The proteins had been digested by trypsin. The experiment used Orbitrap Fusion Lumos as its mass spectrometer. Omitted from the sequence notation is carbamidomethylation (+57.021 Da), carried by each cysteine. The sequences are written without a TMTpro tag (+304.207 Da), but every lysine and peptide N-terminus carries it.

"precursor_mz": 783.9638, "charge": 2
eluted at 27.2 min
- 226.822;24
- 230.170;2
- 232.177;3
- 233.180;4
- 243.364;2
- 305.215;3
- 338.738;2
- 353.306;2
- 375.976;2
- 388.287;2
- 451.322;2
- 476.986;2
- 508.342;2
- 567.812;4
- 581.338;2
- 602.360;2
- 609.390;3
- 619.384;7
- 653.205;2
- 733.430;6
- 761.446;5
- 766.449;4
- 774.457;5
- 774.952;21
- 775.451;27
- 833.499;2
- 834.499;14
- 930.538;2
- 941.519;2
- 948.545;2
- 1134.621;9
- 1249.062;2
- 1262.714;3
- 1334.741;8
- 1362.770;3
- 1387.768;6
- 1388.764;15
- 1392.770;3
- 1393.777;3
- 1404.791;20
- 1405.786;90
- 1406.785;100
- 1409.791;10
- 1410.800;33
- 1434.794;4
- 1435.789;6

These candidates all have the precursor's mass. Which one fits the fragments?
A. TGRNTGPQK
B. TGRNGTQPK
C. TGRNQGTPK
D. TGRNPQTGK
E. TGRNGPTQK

Option D: TGRNPQTGK.

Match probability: 0.99
Peak assignments:
cleaved tag 305.22
y1+ 451.32
y2+ 508.34
y8++ 581.34
b3-NH3+ 602.36
y3+ 609.39
b3+ 619.38
b4+ 733.43
precursor-NH3++ 775.45
y5+ 834.50
y6-H2O+ 930.54
b6-NH3+ 941.52
y6+ 948.55